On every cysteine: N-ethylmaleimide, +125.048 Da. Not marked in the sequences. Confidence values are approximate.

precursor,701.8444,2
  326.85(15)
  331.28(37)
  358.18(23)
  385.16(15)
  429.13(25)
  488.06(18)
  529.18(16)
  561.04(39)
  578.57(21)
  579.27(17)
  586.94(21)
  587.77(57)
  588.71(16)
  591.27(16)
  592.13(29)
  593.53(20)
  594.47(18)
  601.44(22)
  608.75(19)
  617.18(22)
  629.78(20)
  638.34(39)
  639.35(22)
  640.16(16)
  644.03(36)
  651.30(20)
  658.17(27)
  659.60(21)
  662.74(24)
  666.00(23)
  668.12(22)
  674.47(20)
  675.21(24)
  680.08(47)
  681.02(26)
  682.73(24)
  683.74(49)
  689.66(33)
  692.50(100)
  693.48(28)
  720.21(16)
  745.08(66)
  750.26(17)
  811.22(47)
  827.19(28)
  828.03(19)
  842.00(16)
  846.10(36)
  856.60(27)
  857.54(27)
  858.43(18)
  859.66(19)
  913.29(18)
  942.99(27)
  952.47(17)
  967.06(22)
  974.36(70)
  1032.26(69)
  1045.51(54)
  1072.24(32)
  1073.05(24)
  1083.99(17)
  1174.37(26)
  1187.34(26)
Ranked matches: {"DIEAYLHTEPSK": "firm"}
Mods: none
Molecular formula: C62H95N15O22
Mass error: -2.4 ppm
Explained intensity: 31%
Backbone bonds with an ion: 6 of 11
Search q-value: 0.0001
Measured neutral mass: 1401.674 Da
Peaks accounted for: precursor-H2O 2+ at 692.50 | y8 at 974.36 | y10 2+ at 587.77 | y9 at 1045.51 | y7 at 811.22 | y5 at 561.04 | y3 at 331.28 | b9 at 1072.24 | b5 at 592.13 | y10 at 1174.37 | b4 at 429.13 | b9 isotope at 1073.05 | b3 at 358.18

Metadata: Proteolysis was carried out with trypsin. Note that the data were acquired on Orbitrap Fusion Lumos with CID fragmentation. Fragment tolerance: 0.5 m/z.